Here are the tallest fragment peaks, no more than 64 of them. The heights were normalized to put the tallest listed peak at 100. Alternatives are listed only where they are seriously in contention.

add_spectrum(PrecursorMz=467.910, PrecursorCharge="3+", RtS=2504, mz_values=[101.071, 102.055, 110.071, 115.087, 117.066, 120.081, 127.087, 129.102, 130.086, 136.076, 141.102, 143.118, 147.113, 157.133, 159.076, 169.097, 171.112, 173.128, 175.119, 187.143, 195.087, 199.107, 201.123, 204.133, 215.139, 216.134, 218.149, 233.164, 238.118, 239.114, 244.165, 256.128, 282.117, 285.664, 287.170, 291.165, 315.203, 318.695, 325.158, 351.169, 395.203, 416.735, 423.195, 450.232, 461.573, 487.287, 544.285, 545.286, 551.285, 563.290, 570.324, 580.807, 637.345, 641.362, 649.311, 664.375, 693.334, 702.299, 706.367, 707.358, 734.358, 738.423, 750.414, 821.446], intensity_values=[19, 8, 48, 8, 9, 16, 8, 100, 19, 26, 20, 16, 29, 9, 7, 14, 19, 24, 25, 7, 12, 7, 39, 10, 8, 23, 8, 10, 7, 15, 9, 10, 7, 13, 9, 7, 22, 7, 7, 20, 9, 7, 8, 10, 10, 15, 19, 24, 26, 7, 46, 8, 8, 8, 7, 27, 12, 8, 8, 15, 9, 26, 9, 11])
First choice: SVTH(cam)ANALTVM(ox)GK
Match confidence: 0.40
Lower-ranked matches: (cam)-SVTHANALTVM(ox)GK - 0.30; something unlisted - 0.30
Observed mass: 1400.708 Da
Explained peaks under the best match: y1 = 147.113, y2 = 204.133, y3 = 351.169, y4 = 450.232, y5 = 551.285, y6 = 664.375, y1-H2O = 129.102, y1-NH3 = 130.086, y3-CH4SO = 287.170, y5-CH4SO = 487.287, b2-H2O = 169.097, b6-H2O = 649.311, b6-H2O²⁺ = 325.158, internal VTH(cam) = 395.203, Imm-H = 110.071

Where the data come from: The sample was obtained from Mus musculus. Recorded for this sample: genotype: wild type; material: lung; extract: integral membrane fraction (carbonate-extracted); time: adult. The peptides come from proteins digested with trypsin.